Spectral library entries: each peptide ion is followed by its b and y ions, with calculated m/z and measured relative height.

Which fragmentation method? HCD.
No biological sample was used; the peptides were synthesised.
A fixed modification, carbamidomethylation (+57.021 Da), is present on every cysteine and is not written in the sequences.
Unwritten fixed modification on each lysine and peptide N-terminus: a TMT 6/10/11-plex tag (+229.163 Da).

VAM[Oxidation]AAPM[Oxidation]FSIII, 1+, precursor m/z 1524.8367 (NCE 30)
329.239:0.19 = b1
400.276:0.19 = b2
547.311:0.14 = b3
618.348:0.45 = b4
689.385:1.00 = b5
786.438:0.04 = b6
836.459:0.18 = y7
933.474:0.04 = b7
1080.542:0.04 = b8
1167.574:0.05 = b9
1280.658:0.05 = b10
1393.742:0.04 = b11

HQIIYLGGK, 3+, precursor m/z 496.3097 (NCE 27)
248.147:0.19 = b2^2
302.205:0.08 = y4^2
304.690:0.67 = b3^2
361.232:0.94 = b4^2
367.229:0.04 = b1
376.276:0.04 = y1
383.737:0.02 = y5^2
433.297:0.19 = y2
442.763:0.42 = b5^2
490.319:1.00 = y3
495.288:0.12 = b2
499.305:0.03 = b6^2
527.816:0.01 = b7^2
603.403:0.22 = y4
608.372:0.19 = b3
721.456:0.16 = b4
766.466:0.16 = y5
879.550:0.02 = y6
884.519:0.09 = b5

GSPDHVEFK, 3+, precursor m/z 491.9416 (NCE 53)
287.192:0.25 = b1
362.185:0.07 = b5^2
374.224:0.60 = b2
376.276:0.19 = y1
471.276:0.02 = b3
523.344:0.12 = y2
586.303:1.00 = b4
652.387:0.06 = y3
723.362:0.01 = b5
751.455:0.02 = y4

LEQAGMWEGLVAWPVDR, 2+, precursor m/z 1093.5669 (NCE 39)
175.119:1.00 = y1
290.146:0.09 = y2
343.254:0.62 = b1
472.297:0.67 = b2
486.267:0.59 = y4
600.355:0.49 = b3
671.393:0.19 = b4
672.346:0.17 = y5
728.414:0.46 = b5
743.383:0.11 = y6
842.452:0.13 = y7
859.455:0.41 = b6
1012.557:0.37 = y9
1045.534:0.15 = b7
1174.576:0.19 = b8
1231.598:0.20 = b9
1344.682:0.10 = b10
1443.750:0.12 = b11
1514.787:0.10 = b12
1586.778:0.14 = y14

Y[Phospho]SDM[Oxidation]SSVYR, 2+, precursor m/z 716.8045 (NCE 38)
175.119:0.79 = y1
338.182:0.23 = y2
437.251:0.11 = y3
473.200:0.18 = b1
524.283:0.29 = y4
560.232:0.06 = b2
611.315:0.21 = y5
675.259:1.00 = b3
822.294:0.05 = b4
909.326:0.03 = b5
996.358:0.02 = b6
1095.427:0.03 = b7
1258.490:0.03 = b8

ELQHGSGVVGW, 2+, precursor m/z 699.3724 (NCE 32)
205.097:0.05 = y1
262.119:0.09 = y2
359.213:0.03 = b1
361.187:0.04 = y3
397.722:0.15 = b5^2
441.238:0.17 = b6^2
469.748:1.00 = b7^2
472.297:0.04 = b2
519.282:0.58 = b8^2
568.817:0.21 = b9^2
597.327:0.08 = b10^2
600.355:0.25 = b3
737.414:0.14 = b4
794.436:0.04 = b5
798.389:0.02 = y8
881.468:0.03 = b6
938.489:0.08 = b7
1037.558:0.09 = b8
1136.626:0.02 = b9

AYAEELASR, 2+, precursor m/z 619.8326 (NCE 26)
175.119:0.44 = y1
301.207:0.53 = b1
446.272:0.97 = y4
464.271:0.28 = b2
535.308:0.06 = b3
575.315:0.60 = y5
664.350:0.54 = b4
704.357:0.07 = y6
775.394:0.24 = y7
793.393:1.00 = b5
906.477:0.46 = b6
938.458:0.61 = y8
977.514:0.46 = b7
1064.546:0.38 = b8